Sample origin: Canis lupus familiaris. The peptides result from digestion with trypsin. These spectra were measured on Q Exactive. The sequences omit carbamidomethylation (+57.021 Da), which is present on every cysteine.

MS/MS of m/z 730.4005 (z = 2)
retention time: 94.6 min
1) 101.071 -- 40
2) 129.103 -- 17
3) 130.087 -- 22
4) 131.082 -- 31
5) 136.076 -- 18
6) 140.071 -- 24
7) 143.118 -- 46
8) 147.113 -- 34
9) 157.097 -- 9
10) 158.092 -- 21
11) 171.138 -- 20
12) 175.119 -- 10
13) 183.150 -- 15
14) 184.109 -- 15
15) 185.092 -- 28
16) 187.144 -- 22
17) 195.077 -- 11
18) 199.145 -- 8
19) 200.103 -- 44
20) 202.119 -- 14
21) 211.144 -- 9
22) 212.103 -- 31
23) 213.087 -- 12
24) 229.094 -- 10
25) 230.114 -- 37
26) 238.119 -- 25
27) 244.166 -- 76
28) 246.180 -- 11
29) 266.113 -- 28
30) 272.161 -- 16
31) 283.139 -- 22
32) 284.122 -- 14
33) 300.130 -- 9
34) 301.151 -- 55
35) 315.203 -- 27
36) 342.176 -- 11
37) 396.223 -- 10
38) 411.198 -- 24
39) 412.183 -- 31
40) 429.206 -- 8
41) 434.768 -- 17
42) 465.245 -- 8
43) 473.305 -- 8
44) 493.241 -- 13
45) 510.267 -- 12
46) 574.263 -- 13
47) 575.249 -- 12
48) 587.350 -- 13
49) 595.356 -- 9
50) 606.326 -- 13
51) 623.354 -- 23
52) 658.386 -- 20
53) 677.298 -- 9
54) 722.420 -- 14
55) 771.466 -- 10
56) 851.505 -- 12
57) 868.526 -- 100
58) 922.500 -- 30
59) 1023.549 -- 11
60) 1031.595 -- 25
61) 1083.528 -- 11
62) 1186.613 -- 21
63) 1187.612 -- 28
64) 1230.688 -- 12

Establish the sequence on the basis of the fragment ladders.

The 2+ precursor at m/z 730.4005 corresponds to a neutral mass of 1458.786 Da.

The y series is read from the C-terminus and starts from water plus a proton (19.018):
y1 147.113: +128.095 = K
y2 246.180: +99.067 = V
y4 473.305: +227.125 = possibly A + R, or L/I + N, or Q + V
y5 587.350: +114.045 = N
y6 658.386: +71.036 = A
y7 771.466: +113.080 = L/I
y8 868.526: +97.060 = P
y9 1031.595: +163.069 = Y
y11 1230.688: +199.093 = possibly A + Q
Last y ion to whole peptide (MH+): 229.11 = possibly Q + T

Reading from the N-terminal end, the b series starts at a proton (1.007):
b2 230.114: +229.107 = possibly Q + T
b3 301.151: +71.037 = A
b4 429.206: +128.055 = Q

Reading, N- to C-terminus: [229.107]AQYPLAN[227.125]VK (unresolved stretches are given as masses). L is written for L/I.

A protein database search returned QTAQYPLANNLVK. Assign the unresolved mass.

The gap of 229.107 is QT, calculated 229.106.
The gap of 227.125 is NL, calculated 227.127.
Whole peptide: calculated 1458.783 Da, measured 1458.786.

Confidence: 0.99
Fragment matches:
868.526  y8
301.151  b3
200.103  internal AQ
101.071  a1
230.114  b2
147.113  y1
212.103  b2-H2O
412.183  b4-NH3
1031.595  y9
411.198  b4-H2O
623.354  internal PLANNL
130.087  y1-NH3
283.139  b3-H2O
658.386  y6
136.076  imm Y
129.103  y1-H2O
434.768  y8^2
183.150  internal PL-CO
202.119  a2
284.122  b3-NH3
574.263  b5-H2O
587.350  y5
213.087  b2-NH3
510.267  internal PLANN
1230.688  y11
575.249  b5-NH3
851.505  y8-NH3
246.180  y2
1083.528  b10-H2O
342.176  internal NNL
229.094  internal NN
396.223  internal PLAN
771.466  y7
211.144  internal PL
300.130  internal ANN
473.305  y4
429.206  b4